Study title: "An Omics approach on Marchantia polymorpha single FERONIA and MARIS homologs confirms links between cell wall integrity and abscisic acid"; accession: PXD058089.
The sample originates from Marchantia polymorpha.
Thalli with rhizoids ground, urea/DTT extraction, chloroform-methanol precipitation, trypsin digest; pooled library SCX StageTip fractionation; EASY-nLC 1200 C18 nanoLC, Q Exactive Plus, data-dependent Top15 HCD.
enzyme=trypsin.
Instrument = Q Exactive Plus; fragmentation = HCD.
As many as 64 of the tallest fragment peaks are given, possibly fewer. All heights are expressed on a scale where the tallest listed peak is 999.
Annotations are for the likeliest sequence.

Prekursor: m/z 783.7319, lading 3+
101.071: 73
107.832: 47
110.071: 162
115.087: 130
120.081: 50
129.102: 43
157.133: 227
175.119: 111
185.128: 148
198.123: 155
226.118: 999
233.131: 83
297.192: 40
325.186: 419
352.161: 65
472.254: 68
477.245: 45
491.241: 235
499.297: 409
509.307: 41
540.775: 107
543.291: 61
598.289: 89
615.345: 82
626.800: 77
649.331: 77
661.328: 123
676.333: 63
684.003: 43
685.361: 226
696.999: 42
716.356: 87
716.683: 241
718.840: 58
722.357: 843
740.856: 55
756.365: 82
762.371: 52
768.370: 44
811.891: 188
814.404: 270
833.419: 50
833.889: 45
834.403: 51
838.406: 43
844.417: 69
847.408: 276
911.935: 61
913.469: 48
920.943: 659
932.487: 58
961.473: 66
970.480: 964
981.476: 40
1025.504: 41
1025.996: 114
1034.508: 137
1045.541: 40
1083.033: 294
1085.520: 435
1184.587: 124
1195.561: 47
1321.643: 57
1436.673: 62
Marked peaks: y(1) +R 175.119, y(5) 499.297, y(7) +GE 685.361, y(8) +E 814.404, y(9) +V 913.469, y(11) +DG 1085.520, y(12) +V 1184.587, y(13) +H 1321.643, y(13)^2 661.328, y(14) +D 1436.673, y(14)^2 718.840, y(15)^2 +V 768.370, y(16)^2 +S 811.891, y(17)^2 +A 847.408, y(18)^2 +F 920.943, y(20)^2 +QV 1034.508, y(21)^2 +P 1083.033, y(21)^3 722.357, b(2) +IA 185.128, b(5) +PQV 509.307, y(17)-H2O^2 838.406, y(18)-H2O^2 911.935, y(19)-H2O^2 961.473, y(20)-H2O^2 1025.504, y(20)-NH3^2 1025.996, a(2) 157.133, int. PQ-CO 198.123, int. PQ 226.118, int. PQV 325.186, int. VDH 352.161, int. PQVF 472.254, int. PQVFA 543.291, imm Q 101.071, imm H 110.071, imm F 120.081
ID: IAPQVFASVDHVDGVEGEPGAVR (99%)
Calculated mass: 2348.1761 Da
Precursor error: -0.9 ppm
Share of listed intensity explained: 70%
Bonds covered: 15 of 22
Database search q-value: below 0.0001
Source protein: Bet v I/Major latex protein domain-containing protein (AXG93_93s1360, A0A176WS92)
Protein positions: 31-53